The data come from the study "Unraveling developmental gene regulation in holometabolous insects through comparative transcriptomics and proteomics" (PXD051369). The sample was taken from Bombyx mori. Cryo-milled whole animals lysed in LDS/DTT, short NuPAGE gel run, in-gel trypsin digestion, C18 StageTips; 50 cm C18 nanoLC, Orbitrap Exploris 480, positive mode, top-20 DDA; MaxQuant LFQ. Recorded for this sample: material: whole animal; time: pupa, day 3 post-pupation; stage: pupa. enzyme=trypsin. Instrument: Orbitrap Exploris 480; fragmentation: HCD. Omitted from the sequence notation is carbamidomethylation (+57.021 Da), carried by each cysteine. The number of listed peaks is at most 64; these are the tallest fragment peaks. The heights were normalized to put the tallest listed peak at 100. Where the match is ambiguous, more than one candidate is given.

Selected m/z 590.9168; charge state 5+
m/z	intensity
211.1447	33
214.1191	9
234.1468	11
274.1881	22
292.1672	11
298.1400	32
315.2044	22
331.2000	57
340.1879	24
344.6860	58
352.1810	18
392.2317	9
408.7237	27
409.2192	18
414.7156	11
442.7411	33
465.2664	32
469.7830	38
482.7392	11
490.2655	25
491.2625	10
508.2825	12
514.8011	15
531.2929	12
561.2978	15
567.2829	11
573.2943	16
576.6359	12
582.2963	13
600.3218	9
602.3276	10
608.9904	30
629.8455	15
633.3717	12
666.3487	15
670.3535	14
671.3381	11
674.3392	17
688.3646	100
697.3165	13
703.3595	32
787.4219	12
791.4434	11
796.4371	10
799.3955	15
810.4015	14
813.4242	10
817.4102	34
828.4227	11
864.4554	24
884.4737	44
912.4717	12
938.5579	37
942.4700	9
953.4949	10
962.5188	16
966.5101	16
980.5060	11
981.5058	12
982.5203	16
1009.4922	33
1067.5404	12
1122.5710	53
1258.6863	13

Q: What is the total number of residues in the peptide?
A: 26 residues in total.

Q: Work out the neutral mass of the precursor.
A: It is 2949.548 Da, since (m/z − 1.00728) × 5 gives that value.

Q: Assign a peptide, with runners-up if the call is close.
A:
* KPQPDHILVTEPKDEPVPLEPTSEVR [99%]

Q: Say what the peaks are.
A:
* 274.1881 = y2
* 490.2655 = y4
* 688.3646 = y6
* 344.6860 = y6++
* 817.4102 = y7
* 703.3595 = b6
* 352.1810 = b6++
* 408.7237 = b7++
* 465.2664 = b8++
* 514.8011 = b9++
* 1258.6863 = b11
* 629.8455 = b11++
* 864.4554 = b15++
* 576.6359 = b15+++
* 608.9904 = b16+++
* 962.5188 = b17++
* 787.4219 = b21+++
* 670.3535 = y6-H2O
* 671.3381 = y6-NH3
* 211.1447 = internal PL
* 340.1879 = internal PLE
* 567.2829 = internal PKDEP
* 666.3487 = internal PKDEPV

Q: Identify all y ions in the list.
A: y2, y4, y6 and y7.

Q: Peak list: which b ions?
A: b6, b7, b8, b9, b11, b15, b16, b17 and b21.

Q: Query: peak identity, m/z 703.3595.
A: At m/z 703.3595 the ion is b6, which denotes the first 6 residues (KPQPDH), charge 1+.

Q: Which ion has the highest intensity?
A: The peak at m/z 688.3646 comes from y6, that is, the last 6 residues (PTSEVR), charge 1+.